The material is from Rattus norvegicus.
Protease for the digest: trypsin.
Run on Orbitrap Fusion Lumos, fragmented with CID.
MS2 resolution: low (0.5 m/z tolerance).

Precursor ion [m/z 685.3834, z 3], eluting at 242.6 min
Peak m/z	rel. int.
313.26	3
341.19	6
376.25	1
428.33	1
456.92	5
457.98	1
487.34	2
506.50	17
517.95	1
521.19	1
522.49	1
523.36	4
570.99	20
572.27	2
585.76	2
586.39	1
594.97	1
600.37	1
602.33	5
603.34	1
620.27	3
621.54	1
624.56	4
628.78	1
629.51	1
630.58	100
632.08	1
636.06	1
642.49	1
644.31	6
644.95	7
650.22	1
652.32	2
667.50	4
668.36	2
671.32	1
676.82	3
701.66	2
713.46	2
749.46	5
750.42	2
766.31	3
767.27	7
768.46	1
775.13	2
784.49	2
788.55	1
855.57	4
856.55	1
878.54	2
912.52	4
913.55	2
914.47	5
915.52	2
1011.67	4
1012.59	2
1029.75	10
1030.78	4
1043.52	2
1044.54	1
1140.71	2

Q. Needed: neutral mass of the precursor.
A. First m/z − 1.00728, then × 3: 2053.128 Da.

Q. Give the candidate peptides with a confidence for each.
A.
- (tmt)-WLLAAAGVEFDEK(tmt)F (0.99)

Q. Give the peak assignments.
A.
456.92 → b7(2+)
506.50 → b8(2+)
523.36 → y2
570.99 → b9(2+)
630.58 → b13(3+)
644.31 → b10(2+)
749.46 → y4-H2O
750.42 → y4-H2O iso1
766.31 → b12(2+)
767.27 → y4
768.46 → y4 iso1
855.57 → b6
856.55 → b6 iso1
912.52 → b7
913.55 → b7 iso1
914.47 → y5
915.52 → y5 iso1
1011.67 → b8
1012.59 → b8 iso1